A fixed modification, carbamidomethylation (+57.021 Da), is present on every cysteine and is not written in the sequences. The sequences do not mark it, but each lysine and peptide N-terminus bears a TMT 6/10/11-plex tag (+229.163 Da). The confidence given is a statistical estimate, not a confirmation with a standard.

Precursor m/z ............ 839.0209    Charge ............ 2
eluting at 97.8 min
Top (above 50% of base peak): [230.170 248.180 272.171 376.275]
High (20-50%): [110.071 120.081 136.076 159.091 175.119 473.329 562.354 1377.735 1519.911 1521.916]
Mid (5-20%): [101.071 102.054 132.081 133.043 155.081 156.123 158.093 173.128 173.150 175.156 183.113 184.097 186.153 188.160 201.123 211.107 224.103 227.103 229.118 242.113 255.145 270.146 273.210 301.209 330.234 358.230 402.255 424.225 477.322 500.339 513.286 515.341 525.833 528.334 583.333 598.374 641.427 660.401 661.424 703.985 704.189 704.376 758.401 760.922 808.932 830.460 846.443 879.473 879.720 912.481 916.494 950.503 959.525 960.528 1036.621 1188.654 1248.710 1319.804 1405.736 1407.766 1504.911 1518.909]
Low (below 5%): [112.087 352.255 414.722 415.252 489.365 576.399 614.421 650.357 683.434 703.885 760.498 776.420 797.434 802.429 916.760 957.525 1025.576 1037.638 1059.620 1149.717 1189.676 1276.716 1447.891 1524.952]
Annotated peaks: 376.275 [y(1) +K], 489.365 [y(2) +L], 576.399 [y(3) +S], 1036.621 [y(7)], 1149.717 [y(8) +L], 1319.804 [y(10) +GL], 660.401 [y(10)^2], 358.230 [b(1) +Q], 415.252 [b(2) +G], 528.334 [b(3) +L], 641.427 [b(4) +L], 330.234 [a(1)], 500.339 [a(3)], 101.071 [imm. Q], 230.170 [intact tag]
Interpretation: QGLLPVLESLK with a sodium ion in place of a proton (+21.982 Da) (unlocalised), low, 40%

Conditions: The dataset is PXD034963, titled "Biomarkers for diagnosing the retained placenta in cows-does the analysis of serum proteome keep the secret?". The origin of the sample is Bos taurus. The study asked whether the serum proteome of dairy cows reveals biomarkers of retained placenta. Serum collected 12-24 h after calving from 9 cows with retained placenta and 6 with physiologic puerperium was compared by TMT-labelled LC-MS/MS, with each run holding five samples plus a pooled internal standard. Experimental condition: material: serum; time: 12-24 h after calving; mixed groups: retained placenta and physiologic puerperium samples plus pooled internal standard. Digestion: trypsin. The instrument in this experiment was Q Exactive.